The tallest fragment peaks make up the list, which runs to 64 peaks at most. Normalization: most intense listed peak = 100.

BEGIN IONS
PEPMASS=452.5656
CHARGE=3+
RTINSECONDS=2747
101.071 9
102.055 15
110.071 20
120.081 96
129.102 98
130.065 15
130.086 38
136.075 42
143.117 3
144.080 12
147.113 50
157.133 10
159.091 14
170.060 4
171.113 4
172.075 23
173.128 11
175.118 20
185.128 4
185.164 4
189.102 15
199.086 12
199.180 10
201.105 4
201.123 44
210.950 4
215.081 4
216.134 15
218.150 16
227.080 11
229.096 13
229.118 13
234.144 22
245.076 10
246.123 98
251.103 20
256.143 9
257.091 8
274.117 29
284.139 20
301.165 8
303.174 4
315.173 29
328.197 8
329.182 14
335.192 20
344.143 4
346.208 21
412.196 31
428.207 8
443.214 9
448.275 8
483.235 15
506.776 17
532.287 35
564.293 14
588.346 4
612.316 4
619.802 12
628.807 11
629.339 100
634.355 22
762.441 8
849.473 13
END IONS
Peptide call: VEDYSKWITSK 99%
Molecular formula: C62H94N14O20; Precursor error: -1.4 ppm; Backbone bonds with an ion: 10 of 10; Protein match: Inactive serine protease 54 (PRSS54, Q6PEW0); Location: 257-267; Organism: Homo sapiens; Precursor neutral mass: 1354.675 Da
Fragment ions: 102.055 immonium E, 129.102 y1-H2O, 130.086 y1-NH3, 136.075 immonium Y, 147.113 y1, 159.091 immonium W, 201.123 a2, 216.134 y2-H2O, 229.118 b2, 234.144 y2, 335.192 y3, 344.143 b3, 448.275 y4, 506.776 y8²⁺, 564.293 y9²⁺, 619.802 y10-H2O²⁺, 628.807 y10²⁺, 634.355 y5, 762.441 y6, 849.473 y7

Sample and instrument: The sample derives from Homo sapiens. Sample conditions: material: ejaculated spermatozoa. enzyme=trypsin. Fragmentation was done with HCD.